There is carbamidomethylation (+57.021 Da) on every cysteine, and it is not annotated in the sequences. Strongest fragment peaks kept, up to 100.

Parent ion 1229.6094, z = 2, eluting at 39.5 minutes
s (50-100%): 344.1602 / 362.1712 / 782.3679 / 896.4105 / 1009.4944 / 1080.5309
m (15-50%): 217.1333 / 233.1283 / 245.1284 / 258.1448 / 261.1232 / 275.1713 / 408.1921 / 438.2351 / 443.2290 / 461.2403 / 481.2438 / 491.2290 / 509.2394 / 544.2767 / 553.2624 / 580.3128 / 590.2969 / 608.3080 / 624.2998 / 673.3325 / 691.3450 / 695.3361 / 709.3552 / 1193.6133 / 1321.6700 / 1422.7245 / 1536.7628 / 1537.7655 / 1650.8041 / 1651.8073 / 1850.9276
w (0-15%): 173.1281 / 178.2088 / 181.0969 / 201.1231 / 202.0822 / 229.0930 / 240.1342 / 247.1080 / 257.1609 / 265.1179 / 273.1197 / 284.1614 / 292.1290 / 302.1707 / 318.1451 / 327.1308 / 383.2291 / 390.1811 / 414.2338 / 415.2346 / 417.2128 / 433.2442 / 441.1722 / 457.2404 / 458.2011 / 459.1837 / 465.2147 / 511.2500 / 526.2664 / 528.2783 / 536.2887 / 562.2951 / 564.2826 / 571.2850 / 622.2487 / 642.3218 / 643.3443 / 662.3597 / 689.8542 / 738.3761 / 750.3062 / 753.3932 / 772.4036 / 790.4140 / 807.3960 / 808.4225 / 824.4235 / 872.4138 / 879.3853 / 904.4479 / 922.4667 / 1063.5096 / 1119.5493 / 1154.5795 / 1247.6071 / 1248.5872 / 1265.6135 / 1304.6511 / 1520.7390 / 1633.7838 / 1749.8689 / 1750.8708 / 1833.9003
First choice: FPYTVTVNNTQIAINSAADYQK 90%
Molecular formula: C110H168N28O36
Calculated monoisotopic mass: 2457.2176 Da
Error: -5.4 ppm
Bond coverage: 19 of 21
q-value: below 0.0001
From protein: Hypothetical lipoprotein (Fjoh_0159, A5FNM6)
Location: 69-90
Measured neutral mass: 2457.204 Da
Residues whose order the peaks leave open: F1-P2, Q21-K22
Peaks accounted for: 173.1281 -> internal TV-CO, 201.1231 -> internal TV, 202.0822 -> internal NS, 217.1333 -> a2+, 229.0930 -> internal NN, 233.1283 -> internal PY-CO, 245.1284 -> b2+, 247.1080 -> internal YT-H2O, 257.1609 -> y2-H2O+, 258.1448 -> y2-NH3+, 261.1232 -> internal PY, 265.1179 -> internal YT, 273.1197 -> internal NSA, 275.1713 -> y2+, 284.1614 -> internal TVT-H2O, 292.1290 -> internal YQ, 302.1707 -> internal TVT, 344.1602 -> internal PYT-H2O, 362.1712 -> internal PYT, 390.1811 -> b3-H2O+, 408.1921 -> b3+, 414.2338 -> internal VTVN, 438.2351 -> y3+, 457.2404 -> internal NTQI, 458.2011 -> internal NNTQ, 461.2403 -> internal PYTV, 481.2438 -> a4+, 491.2290 -> b4-H2O+, 509.2394 -> b4+, 553.2624 -> y4+, 580.3128 -> a5+, 590.2969 -> b5-H2O+, 608.3080 -> b5+, 624.2998 -> y5+, 691.3450 -> b6-H2O+, 695.3361 -> y6+, 709.3552 -> b6+, 782.3679 -> y7+, 790.4140 -> b7-H2O+, 808.4225 -> b7+, 879.3853 -> y8-NH3+, 896.4105 -> y8+, 904.4479 -> b8-H2O+, 922.4667 -> b8+, 1009.4944 -> y9+, 1063.5096 -> y10-NH3+, 1080.5309 -> y10+, 1119.5493 -> b10-H2O+, 1193.6133 -> y11+, 1247.6071 -> b11-H2O+, 1248.5872 -> b11-NH3+, 1265.6135 -> b11+, 1304.6511 -> y12-NH3+, 1321.6700 -> y12+, 1422.7245 -> y13+, 1536.7628 -> y14+, 1537.7655 -> y14+ 13C, 1633.7838 -> y15-NH3+, 1650.8041 -> y15+, 1651.8073 -> y15+ 13C, 1749.8689 -> y16+, 1750.8708 -> y16+ 13C, 1833.9003 -> y17-NH3+, 1850.9276 -> y17+

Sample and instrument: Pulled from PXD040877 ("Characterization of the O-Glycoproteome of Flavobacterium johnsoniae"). The sample originates from Flavobacterium johnsoniae UW101. Sample details: strain: UW101; extract: SDS-PAGE gel bands, trypsin digest. The digest was prepared with trypsin. Note that the instrument was Orbitrap Fusion Lumos.